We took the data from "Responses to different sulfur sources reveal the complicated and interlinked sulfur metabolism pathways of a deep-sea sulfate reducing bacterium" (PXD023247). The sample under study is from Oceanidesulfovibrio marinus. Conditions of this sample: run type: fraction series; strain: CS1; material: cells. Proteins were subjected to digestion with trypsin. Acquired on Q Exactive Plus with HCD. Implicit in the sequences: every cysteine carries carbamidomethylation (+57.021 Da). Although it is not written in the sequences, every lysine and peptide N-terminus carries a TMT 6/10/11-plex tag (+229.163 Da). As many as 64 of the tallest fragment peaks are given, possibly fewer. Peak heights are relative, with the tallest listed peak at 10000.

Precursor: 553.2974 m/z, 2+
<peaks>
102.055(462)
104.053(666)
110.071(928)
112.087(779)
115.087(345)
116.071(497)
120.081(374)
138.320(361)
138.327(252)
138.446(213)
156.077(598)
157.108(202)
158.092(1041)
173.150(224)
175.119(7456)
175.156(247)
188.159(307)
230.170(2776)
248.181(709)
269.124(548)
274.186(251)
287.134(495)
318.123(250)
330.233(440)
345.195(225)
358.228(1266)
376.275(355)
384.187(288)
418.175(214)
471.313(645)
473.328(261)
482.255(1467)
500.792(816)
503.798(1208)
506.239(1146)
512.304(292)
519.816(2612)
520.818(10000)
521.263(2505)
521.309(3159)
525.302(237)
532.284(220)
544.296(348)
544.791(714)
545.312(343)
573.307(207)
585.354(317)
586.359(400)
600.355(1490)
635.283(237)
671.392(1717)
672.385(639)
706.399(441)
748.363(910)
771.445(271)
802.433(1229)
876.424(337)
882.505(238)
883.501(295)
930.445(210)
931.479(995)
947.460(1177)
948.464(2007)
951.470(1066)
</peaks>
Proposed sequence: QLEAMER
Certainty: 0.99
PTMs: only the fixed ones; Calculated mass: 1104.5800 Da; Precursor mass error: +0.2 ppm; Explained intensity: 39%; Bonds covered: 6 of 6; Taxon: Oceanidesulfovibrio marinus; Precursor neutral mass: 1104.580 Da
Peak assignments:
* 102.055 = immonium E
* 104.053 = immonium M
* 112.087 = immonium R-NH3
* 157.108 = y1-H2O
* 158.092 = y1-NH3
* 175.119 = y1
* 230.170 = tag ion
* 287.134 = y2-NH3
* 330.233 = a1
* 358.228 = b1
* 418.175 = y3-NH3
* 471.313 = b2
* 506.239 = y4
* 544.296 = prec-H2O++
* 600.355 = b3
* 635.283 = y5
* 671.392 = b4
* 748.363 = y6
* 802.433 = b5
* 931.479 = b6